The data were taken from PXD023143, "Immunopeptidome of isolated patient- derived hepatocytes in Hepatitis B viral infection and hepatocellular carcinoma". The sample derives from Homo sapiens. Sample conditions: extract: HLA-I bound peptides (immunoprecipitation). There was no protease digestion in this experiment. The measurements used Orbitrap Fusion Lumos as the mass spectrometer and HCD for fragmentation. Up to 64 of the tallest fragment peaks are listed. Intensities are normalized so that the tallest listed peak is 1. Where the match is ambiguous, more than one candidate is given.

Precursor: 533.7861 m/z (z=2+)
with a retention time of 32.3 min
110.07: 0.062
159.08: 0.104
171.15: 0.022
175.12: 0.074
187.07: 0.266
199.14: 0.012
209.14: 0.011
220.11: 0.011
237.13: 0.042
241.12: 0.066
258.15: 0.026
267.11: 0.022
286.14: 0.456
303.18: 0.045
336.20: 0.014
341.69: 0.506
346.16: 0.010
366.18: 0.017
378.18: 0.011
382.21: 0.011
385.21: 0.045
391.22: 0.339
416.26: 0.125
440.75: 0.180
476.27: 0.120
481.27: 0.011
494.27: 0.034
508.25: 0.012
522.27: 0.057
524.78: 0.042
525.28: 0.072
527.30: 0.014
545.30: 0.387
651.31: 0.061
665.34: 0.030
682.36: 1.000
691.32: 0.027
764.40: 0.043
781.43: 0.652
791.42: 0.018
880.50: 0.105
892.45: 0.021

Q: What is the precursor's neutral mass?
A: Mass (neutral) 1065.558 Da, computed as (m/z − 1.00728) × 2.

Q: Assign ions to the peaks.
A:
- imm(H), 110.07
- a_2, 159.08
- int VV-CO, 171.15
- y_1, 175.12
- b_2, 187.07
- int VV, 199.14
- int VH-CO, 209.14
- int VH, 237.13
- a_3, 258.15
- int HE, 267.11
- b_3, 286.14
- y_2, 303.18
- int VVH, 336.20
- y_5²⁺, 341.69
- int VHE, 366.18
- y_6-H2O²⁺, 382.21
- b_4, 385.21
- y_6²⁺, 391.22
- y_3, 416.26
- y_7²⁺, 440.75
- y_8²⁺, 476.27
- a_5, 494.27
- int HEIQ, 508.25
- b_5, 522.27
- precursor-H2O²⁺, 524.78
- precursor-NH3²⁺, 525.28
- y_4-H2O, 527.30
- y_4, 545.30
- b_6, 651.31
- y_5-NH3, 665.34
- y_5, 682.36
- b_7, 764.40
- y_6, 781.43
- y_7, 880.50
- b_8, 892.45

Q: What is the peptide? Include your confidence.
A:
- DAVVHEIQR (99%)

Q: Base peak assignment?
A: What appears at m/z 682.36 is y_5, namely the last 5 residues (HEIQR), charge 1+.

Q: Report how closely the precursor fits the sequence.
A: m/z calculated: 533.7856. Resulting error: +0.9 ppm.

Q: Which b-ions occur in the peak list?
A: b2, b3, b4, b5, b6, b7 and b8.

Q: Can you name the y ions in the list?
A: y1, y2, y3, y4, y5, y6, y7 and y8.